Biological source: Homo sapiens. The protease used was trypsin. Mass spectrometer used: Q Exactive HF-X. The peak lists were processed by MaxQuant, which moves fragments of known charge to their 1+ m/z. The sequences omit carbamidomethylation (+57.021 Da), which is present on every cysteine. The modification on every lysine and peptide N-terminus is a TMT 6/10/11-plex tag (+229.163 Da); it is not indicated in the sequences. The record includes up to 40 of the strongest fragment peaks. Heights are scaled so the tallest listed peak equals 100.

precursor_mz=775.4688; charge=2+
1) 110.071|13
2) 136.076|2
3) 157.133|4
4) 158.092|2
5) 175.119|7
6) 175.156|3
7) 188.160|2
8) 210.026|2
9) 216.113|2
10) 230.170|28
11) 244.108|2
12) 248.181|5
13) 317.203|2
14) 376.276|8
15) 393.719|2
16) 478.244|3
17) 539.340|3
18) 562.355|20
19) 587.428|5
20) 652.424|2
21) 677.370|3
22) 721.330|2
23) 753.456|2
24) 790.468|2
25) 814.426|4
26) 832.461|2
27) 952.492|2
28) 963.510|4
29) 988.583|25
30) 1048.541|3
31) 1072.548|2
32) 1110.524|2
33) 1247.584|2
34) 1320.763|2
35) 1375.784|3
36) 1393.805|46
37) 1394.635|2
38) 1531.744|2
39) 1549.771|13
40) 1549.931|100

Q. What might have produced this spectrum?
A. KGTAGDWK (98%)

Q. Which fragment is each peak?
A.
230.170 intact tag
376.276 y(1)
562.355 y(2)
587.428 b(1)
963.510 y(7)
988.583 b(6)
1549.931 parent

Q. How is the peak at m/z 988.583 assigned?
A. m/z 988.583 is identified as b(6), representing the first 6 residues (KGTAGD), charge 1+.

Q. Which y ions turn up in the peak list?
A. y1, y2 and y7.